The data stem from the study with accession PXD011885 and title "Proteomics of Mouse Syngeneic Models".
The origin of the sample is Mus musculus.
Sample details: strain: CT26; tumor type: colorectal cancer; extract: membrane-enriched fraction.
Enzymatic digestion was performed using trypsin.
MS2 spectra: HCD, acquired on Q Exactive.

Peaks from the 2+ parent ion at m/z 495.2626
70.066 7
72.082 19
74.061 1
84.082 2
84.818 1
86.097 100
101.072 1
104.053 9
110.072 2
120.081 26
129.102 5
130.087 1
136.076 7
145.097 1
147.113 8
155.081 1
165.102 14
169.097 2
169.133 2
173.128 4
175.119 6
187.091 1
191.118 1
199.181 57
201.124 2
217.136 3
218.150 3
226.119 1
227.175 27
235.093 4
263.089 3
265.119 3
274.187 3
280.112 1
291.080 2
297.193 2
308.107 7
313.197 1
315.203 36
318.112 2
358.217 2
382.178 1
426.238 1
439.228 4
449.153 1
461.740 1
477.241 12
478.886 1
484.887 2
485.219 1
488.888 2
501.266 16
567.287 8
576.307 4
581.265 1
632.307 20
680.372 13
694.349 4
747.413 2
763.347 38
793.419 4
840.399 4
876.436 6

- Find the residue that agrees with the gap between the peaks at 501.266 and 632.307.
  The gap amounts to 131.041; the matching residue is methionine (M) at residue mass 131.040.

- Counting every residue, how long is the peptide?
  9 residues long.

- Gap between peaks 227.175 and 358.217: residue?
  It works out to 131.042, which fits methionine (M) (residue mass 131.040).

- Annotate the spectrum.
  147.11  y1
218.15  y2
315.20  y3
501.27  y5
632.31  y6
763.35  y7
382.18  y7^2+
876.44  y8
227.18  b2
358.22  b3
129.10  y1-H2O
130.09  y1-NH3
201.12  y2-NH3
297.19  y3-H2O
426.24  y4-H2O
199.18  a2
169.10  int. PA
235.09  int. MM-CO
263.09  int. MM
318.11  int. MGE
449.15  int. MMGE
70.07  immonium P
84.08  immonium K-NH3
86.10  immonium L/I
104.05  immonium M

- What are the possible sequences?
  LLMMGEPAK [99%]

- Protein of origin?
  Death domain-containing membrane protein NRADD (Nradd, Q8CJ26), residues 148 to 156.

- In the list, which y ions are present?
  y1, y2, y3, y5, y6, y7 and y8.

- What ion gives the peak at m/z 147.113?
  m/z 147.113 = y1; the last residue (K), charge 1+.

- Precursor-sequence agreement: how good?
  By calculation the m/z is 495.2616, which means an error of +2.1 ppm.